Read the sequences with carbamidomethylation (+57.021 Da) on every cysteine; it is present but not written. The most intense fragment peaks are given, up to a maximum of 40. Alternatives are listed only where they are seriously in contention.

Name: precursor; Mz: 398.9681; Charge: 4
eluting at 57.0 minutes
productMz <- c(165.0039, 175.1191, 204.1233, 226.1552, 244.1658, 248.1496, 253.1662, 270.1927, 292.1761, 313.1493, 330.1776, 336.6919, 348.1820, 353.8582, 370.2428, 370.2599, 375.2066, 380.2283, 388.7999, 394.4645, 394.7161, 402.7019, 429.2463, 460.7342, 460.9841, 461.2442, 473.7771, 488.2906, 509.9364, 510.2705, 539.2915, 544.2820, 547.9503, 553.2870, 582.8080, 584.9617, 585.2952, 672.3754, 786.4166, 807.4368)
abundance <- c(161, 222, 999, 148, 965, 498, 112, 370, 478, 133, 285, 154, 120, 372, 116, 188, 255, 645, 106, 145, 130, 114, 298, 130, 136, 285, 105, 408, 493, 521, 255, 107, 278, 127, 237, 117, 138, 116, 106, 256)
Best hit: KSNVSYKNPSLMPK
Est. probability: 99%
Modified residues: none | Molecular formula: C70H117N19O21S | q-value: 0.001 | From protein: FACT complex subunit SPT16 (SUPT16H, Q9Y5B9) | Protein positions: 507-520 | Species: Homo sapiens | Precursor neutral mass: 1591.843 Da | Residues whose order the peaks leave open: K1-N3, Y6-K7, P9-S10, P13-K14
Peak identities:
* 226.16 = y2-H2O
* 244.17 = y2
* 313.15 = b3-NH3
* 330.18 = b3
* 336.69 = y6(2+)
* 375.21 = y3
* 394.46 = precursor-H2O(4+)
* 394.72 = precursor-H2O(4+) isotope
* 429.25 = b4
* 461.24 = b8(2+)
* 488.29 = y4
* 539.29 = y9(2+)
* 544.28 = b10-H2O(2+)
* 553.29 = b10(2+)
* 582.81 = y10(2+)
* 672.38 = y6
* 786.42 = y7
* 807.44 = b7

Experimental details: Source species: Homo sapiens. Isolated nuclei cross-linked with 4 mM Azide-A-DSBSO, lysed in urea, digested with LysC/trypsin, DBCO-bead enrichment, SEC then high-pH fractionation; nano-LC C18 3 h gradients on Orbitrap Exploris 480 with FAIMS, stepped HCD. Sample conditions: run type: fraction series; strain: HEK293; material: isolated nuclei; treatment: cross-linked with Azide-A-DSBSO; dose: 4 mM; extract: DBCO-enriched cross-linked peptides. Peptides were generated by digestion with trypsin. Peptides were fragmented with HCD and the spectra were recorded on Orbitrap Exploris 480.